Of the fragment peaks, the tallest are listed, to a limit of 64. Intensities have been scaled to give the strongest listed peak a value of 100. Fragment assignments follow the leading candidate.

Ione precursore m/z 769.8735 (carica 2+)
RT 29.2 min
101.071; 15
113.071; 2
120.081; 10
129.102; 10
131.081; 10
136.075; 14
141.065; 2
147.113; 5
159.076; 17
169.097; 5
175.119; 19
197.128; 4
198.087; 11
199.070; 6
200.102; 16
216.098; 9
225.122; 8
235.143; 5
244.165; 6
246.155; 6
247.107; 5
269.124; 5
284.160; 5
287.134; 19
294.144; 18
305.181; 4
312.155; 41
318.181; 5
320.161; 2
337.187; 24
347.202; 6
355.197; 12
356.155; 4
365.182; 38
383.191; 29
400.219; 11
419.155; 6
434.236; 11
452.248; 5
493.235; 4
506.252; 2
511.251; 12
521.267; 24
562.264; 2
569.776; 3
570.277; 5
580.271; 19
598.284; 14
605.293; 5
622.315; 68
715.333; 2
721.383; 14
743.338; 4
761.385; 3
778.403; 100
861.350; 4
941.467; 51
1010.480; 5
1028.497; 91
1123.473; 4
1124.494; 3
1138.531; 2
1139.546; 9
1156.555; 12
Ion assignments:
m/z 175.119: y1
m/z 246.155: y2
m/z 347.202: y3
m/z 434.236: y4
m/z 521.267: y5
m/z 622.315: y6
m/z 721.383: y7
m/z 778.403: y8
m/z 941.467: y9
m/z 1028.497: y10
m/z 1156.555: y11
m/z 225.122: b2
m/z 312.155: b3
m/z 383.191: b4
m/z 511.251: b5
m/z 598.284: b6
m/z 605.293: y6-17
m/z 761.385: y8-17
m/z 1010.480: y10-18
m/z 569.776: y11-18^2
m/z 294.144: b3-18
m/z 365.182: b4-18
m/z 493.235: b5-18
m/z 580.271: b6-18
m/z 743.338: b7-18
m/z 197.128: a2
m/z 284.160: a3
m/z 355.197: a4
m/z 131.081: int(SA-28)
m/z 141.065: int(SA-18)
m/z 159.076: int(SA)
m/z 198.087: int(QS-18)
m/z 200.102: int(AQ)
m/z 216.098: int(QS)
m/z 269.124: int(SAQ-18)
m/z 287.134: int(SAQ)
m/z 320.161: int(YGV)
m/z 400.219: int(LSAQ)
m/z 101.071: Q immonium
m/z 136.075: Y immonium
Best candidate: [-17.0265]-QLSAQSYGVTSSTAR
Certainty: very high, 99%
Modifications: cyclisation to pyroglutamate on the N-terminus
Elemental formula: C64H103N19O25
Error: -3.1 ppm
Intensity explained: 85%
Cleavages seen: 13 of 14
Species: Homo sapiens
Neutral mass: 1537.732 Da
Order not shown by the fragments: Q1-L2

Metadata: This one is from Homo sapiens. The sample: run type: fraction series; strain: MHCC97H; material: cells; health: hepatocellular carcinoma; method: Q Exactive, data-dependent LC-MS/MS. Fragmentation: HCD.